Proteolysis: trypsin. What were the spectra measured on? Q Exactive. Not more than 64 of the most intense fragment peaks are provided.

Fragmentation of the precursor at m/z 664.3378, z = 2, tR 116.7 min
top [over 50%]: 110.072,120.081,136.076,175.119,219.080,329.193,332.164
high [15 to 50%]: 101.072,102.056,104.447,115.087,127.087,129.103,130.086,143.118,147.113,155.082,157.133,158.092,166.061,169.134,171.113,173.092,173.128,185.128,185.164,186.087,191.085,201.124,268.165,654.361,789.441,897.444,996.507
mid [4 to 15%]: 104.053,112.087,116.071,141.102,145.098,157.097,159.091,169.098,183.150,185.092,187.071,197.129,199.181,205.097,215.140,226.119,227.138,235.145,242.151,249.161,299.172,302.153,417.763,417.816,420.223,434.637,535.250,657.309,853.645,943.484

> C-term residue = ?
Arginine [R].

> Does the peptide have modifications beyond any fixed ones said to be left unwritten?
Yes, this peptide has oxidation on M1.

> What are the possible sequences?
M[Oxidation]ALVGGEPLDGPR
Confidence: very high

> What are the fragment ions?
102.056,imm(E)
104.053,imm(M)
112.087,imm(R-17)
155.082,b2-64
158.092,y1-17
175.119,y1
191.085,a2
219.080,b2
268.165,b3-64
329.193,y3
332.164,b3
654.361,y6
897.444,y9
996.507,y10

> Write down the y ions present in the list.
y1, y3, y6, y9 and y10.

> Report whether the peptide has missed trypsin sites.
Missed cleavages: none.

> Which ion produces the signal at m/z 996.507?
You are looking at y10 at m/z 996.507, which corresponds to the last 10 residues (VGGEPLDGPR), charge 1+.

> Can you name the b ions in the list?
b2 and b3.